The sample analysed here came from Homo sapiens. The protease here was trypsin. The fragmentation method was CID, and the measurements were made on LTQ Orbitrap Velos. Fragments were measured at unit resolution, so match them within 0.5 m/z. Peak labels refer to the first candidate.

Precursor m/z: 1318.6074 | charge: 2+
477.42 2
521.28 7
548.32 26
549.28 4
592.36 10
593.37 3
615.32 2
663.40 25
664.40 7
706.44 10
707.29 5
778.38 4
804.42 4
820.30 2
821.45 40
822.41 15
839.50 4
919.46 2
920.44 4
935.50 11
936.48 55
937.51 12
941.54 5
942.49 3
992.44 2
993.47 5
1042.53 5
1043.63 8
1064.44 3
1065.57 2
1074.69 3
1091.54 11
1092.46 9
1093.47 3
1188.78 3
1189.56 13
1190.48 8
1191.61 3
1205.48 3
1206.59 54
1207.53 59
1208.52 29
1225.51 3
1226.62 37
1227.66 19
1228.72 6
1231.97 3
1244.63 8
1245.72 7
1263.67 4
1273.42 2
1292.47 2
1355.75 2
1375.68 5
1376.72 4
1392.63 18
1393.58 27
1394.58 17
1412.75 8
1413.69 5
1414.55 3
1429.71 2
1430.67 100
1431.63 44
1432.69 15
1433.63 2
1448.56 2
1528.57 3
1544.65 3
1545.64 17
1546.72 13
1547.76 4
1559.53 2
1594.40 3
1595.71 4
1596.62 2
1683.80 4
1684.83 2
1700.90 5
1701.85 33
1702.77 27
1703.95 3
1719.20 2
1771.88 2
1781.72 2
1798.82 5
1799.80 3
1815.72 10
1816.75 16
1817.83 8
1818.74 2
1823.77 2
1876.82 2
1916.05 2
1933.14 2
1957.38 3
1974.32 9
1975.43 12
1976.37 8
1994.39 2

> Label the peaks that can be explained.
477.42: y2, 521.28: b2, 548.32: y3, 549.28: y3 iso1, 592.36: b3, 593.37: b3 iso1, 663.40: y4, 664.40: y4 iso1, 706.44: b4, 707.29: b4 iso1, 778.38: y5, 804.42: b5-NH3, 821.45: b5, 822.41: b5 iso1, 935.50: b6, 941.54: y6, 942.49: y6 iso1, 992.44: b7, 1042.53: y7, 1091.54: b8, 1092.46: b8 iso1, 1189.56: b9-NH3, 1190.48: b9-NH3 iso1, 1206.59: b9, 1226.62: y8-H2O, 1227.66: y8-H2O iso1, 1244.63: y8, 1263.67: b10, 1355.75: y9-H2O, 1375.68: b11-NH3, 1376.72: b11-NH3 iso1, 1392.63: b11, 1412.75: y10-H2O, 1430.67: y10, 1431.63: y10 iso1, 1528.57: y11-NH3, 1545.64: y11, 1546.72: y11 iso1, 1683.80: y13-H2O, 1701.85: y13, 1702.77: y13 iso1, 1798.82: y14-NH3, 1799.80: y14-NH3 iso1, 1815.72: y14

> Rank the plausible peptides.
1. (tmt)-QYANDNGVDGEW(ox)TYDDATK(tmt) (prob. 90%)

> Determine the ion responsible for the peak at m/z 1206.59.
At m/z 1206.59 the ion is b9, which denotes the first 9 residues (QYANDNGVD), charge 1+.